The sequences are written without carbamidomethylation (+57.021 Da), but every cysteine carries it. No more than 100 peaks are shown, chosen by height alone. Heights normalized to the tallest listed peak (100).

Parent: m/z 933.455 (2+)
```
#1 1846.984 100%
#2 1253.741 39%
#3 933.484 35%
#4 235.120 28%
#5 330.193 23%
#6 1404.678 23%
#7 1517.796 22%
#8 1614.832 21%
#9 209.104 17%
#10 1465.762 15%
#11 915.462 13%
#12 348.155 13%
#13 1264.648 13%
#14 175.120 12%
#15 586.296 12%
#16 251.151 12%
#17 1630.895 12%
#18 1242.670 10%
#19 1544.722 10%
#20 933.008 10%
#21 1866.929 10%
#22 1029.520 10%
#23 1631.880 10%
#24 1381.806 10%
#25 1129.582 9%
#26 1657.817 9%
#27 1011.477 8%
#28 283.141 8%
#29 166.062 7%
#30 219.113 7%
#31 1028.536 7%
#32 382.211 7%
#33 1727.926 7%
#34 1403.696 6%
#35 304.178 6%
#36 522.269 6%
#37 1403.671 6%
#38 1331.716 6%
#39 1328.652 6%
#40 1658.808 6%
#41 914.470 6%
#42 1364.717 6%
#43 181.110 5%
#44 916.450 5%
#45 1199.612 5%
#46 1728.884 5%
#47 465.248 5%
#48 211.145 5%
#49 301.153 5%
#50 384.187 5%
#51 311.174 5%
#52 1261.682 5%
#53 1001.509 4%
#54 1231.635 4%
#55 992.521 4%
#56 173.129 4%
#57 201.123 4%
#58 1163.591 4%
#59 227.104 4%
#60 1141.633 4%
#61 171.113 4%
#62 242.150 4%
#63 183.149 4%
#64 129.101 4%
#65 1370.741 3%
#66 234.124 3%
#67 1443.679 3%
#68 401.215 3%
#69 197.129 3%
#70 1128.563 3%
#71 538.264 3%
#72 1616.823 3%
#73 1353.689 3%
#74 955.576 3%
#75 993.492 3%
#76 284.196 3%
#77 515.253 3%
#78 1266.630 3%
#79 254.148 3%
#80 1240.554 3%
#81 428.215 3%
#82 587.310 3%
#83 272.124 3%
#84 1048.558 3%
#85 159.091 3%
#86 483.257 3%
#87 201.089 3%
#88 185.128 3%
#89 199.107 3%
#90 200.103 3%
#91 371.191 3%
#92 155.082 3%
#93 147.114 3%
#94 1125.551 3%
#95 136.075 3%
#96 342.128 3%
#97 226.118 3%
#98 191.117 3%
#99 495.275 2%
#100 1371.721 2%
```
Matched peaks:
- 136.075: immonium Y
- 175.120: y1+
- 181.110: a2+
- 209.104: b2+
- 304.178: b3-H2O+
- 515.253: y9++
- 538.264: b5+
- 914.470: y8+
- 1011.477: y9-H2O+
- 1029.520: y9+
- 1128.563: y10+
- 1199.612: y11+
- 1328.652: y12+
- 1443.679: y13+
- 1544.722: y14+
- 1657.817: y15+
- 1658.808: y15+ isotope
Suggested sequence: HALTDEAVDAYVTAFSR (very high, 99%)
Mods: none; Calculated monoisotopic mass: 1864.8955 Da; Explained intensity: 14%; Organism: Streptomyces rimosus; Precursor neutral mass: 1864.895 Da; Order not shown by the fragments: H1-A2, A10-S16

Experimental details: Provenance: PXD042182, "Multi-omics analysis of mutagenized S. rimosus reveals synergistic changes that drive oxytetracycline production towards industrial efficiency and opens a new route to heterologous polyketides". Source organism: Streptomyces rimosus subsp. rimosus. Experimental condition: material: cells. Proteolytic enzyme: trypsin. Instrument of acquisition: Q Exactive HF. Fragment peaks have been charge-reduced to 1+ wherever their charge could be determined.